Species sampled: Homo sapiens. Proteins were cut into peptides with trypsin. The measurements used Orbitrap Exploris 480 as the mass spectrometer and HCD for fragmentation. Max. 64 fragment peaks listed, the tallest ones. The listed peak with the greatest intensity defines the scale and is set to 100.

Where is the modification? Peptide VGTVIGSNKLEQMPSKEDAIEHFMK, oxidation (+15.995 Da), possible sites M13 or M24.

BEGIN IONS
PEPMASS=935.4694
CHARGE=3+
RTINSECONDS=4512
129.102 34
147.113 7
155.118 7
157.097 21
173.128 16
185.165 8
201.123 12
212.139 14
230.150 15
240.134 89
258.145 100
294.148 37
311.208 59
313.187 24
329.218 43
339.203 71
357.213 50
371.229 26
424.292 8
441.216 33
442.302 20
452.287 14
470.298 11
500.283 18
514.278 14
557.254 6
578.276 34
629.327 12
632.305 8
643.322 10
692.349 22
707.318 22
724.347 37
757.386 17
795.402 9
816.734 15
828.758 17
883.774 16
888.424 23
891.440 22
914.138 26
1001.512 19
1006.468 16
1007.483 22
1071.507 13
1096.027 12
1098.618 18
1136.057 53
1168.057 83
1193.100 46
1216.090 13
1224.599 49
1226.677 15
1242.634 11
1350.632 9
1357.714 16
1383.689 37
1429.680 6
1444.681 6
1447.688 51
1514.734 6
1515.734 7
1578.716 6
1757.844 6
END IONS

A modification at M24 accounts for y2 at 294.148, y12 2+ at 724.347 and y12 at 1447.688, whereas one at M13 does not. The modification lies on M24, hence VGTVIGSNKLEQMPSKEDAIEHFM[Oxidation]K.

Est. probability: 99%
Peak assignments: 129.102 a2; 147.113 y1; 157.097 b2; 173.128 int(TV-CO); 201.123 int(TV); 230.150 a3; 240.134 b3-H2O; 258.145 b3; 294.148 y2; 313.187 int(PSK); 329.218 a4; 339.203 b4-H2O; 357.213 b4; 371.229 int(KLE); 441.216 y3; 442.302 a5; 452.287 b5-H2O; 470.298 b5; 514.278 y4-CH4SO; 557.254 int(PSKED); 578.276 y4; 632.305 y10 2+; 643.322 y5-CH4SO; 692.349 y12-CH4SO 2+; 707.318 y5; 724.347 y12 2+; 891.440 y7; 914.138 prec-CH4SO 3+; 1006.468 y8; 1071.507 y9-CH4SO; 1096.027 y18 2+; 1098.618 b11; 1136.057 y20-CH4SO 2+; 1168.057 y20 2+; 1216.090 y21-NH3 2+; 1224.599 y21 2+; 1226.677 b12; 1350.632 y11; 1357.714 b13; 1383.689 y12-CH4SO; 1429.680 y12-H2O; 1447.688 y12; 1514.734 y13-CH4SO; 1515.734 y13-CH4SO isotope; 1578.716 y13